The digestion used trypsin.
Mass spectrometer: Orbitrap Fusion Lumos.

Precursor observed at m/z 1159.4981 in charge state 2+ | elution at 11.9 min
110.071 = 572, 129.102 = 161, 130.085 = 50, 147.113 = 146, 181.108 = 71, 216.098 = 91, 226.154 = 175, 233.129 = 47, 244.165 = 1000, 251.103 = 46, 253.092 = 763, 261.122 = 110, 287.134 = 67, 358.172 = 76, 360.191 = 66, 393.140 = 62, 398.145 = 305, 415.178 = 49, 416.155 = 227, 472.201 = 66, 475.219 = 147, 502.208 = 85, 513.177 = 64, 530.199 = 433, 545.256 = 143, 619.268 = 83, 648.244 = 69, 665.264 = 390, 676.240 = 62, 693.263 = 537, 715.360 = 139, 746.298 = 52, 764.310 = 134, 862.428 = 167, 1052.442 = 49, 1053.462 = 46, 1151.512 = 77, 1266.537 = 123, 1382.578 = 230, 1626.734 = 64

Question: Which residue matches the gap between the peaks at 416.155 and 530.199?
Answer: Taking the difference yields 114.044, in agreement with asparagine (N), residue mass 114.043.

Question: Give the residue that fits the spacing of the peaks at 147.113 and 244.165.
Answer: The gap is 97.052, which matches proline (P), residue mass 97.053.

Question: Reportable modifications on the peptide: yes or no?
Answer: No modification to report.

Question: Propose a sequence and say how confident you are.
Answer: HDYNYPYVDSSDFGLGEDPK
Certainty: very high, 99%

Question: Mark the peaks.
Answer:
Imm-H 110.071
y1-18 129.102
y1-17 130.085
y1 147.113
y2-18 226.154
int. YP-28 233.129
y2 244.165
b2 253.092
int. YP 261.122
int. PYV 360.191
int. DYN 393.140
b3-18 398.145
int. LGED 415.178
b3 416.155
int. PYVD 475.219
b4-17 513.177
b4 530.199
y5 545.256
a5 665.264
b5-17 676.240
b5 693.263
y7 715.360
y8 862.428
b8 1052.442
y11 1151.512
y12 1266.537

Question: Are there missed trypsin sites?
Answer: Count: 0.